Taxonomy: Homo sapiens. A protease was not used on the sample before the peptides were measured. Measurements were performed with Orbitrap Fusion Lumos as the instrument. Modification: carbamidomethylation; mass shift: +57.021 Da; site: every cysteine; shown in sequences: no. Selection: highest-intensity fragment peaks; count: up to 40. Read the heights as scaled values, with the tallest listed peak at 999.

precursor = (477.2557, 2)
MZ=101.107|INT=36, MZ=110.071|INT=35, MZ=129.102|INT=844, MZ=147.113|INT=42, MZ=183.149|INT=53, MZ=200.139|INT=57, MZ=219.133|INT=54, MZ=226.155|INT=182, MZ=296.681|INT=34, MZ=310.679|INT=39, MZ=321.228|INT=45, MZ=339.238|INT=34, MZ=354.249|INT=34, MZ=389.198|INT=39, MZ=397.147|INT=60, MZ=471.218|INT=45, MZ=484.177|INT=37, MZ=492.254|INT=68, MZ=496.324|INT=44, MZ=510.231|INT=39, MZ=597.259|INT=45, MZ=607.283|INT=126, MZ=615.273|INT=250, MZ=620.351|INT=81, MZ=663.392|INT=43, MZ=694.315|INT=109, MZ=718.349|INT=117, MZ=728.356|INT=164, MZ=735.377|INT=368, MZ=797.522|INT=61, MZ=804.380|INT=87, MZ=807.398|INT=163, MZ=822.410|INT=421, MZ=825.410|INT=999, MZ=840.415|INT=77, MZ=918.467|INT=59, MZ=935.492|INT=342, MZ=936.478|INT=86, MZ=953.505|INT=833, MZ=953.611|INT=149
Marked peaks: 825.410 is y8, 953.505 is parent, 822.410 is b8, 615.273 is y6, 226.155 is b2, 728.356 is y7, 807.398 is y8-H2O, 620.351 is b6, 492.254 is PLSGH internal, 397.147 is GHSD internal, 471.218 is y4, 321.228 is b3-H2O, 597.259 is y6-H2O, 310.679 is b6²⁺, 510.231 is y5-H2O, 101.107 is a1, 110.071 is immonium H, 339.238 is b3
Sequence: KPLSGHSDL
Confidence: about even, 55%
Close rivals: KLPSGHSDL, less likely, 15%
The peaks leave doubt about the order of one residue pair.